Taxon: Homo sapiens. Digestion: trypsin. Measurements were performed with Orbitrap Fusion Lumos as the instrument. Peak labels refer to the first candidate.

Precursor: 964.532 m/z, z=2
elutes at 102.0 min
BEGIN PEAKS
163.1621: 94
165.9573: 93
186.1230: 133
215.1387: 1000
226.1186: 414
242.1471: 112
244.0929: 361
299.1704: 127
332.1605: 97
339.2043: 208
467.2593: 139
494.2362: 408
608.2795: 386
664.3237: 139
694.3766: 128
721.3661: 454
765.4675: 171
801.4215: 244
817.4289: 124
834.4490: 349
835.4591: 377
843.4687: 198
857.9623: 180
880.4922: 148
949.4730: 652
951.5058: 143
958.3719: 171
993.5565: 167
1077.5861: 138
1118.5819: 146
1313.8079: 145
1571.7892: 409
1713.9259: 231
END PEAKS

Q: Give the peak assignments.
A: 215.1387 (y2) | 244.0929 (b2) | 494.2362 (b4) | 608.2795 (b5) | 721.3661 (b6) | 834.4490 (b7) | 949.4730 (b8) | 1713.9259 (b15) | 817.4289 (b7-NH3) | 226.1186 (internal PQ) | 299.1704 (internal LQG) | 339.2043 (internal PQL) | 467.2593 (internal PQLQ)

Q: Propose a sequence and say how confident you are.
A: NELHNLLDKPQLQGIPV
Confidence: 99%

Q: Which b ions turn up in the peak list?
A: b2, b4, b5, b6, b7, b8 and b15.

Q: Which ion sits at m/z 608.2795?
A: The ion b5 gives the peak at m/z 608.2795; it corresponds to the first 5 residues (NELHN), charge 1+.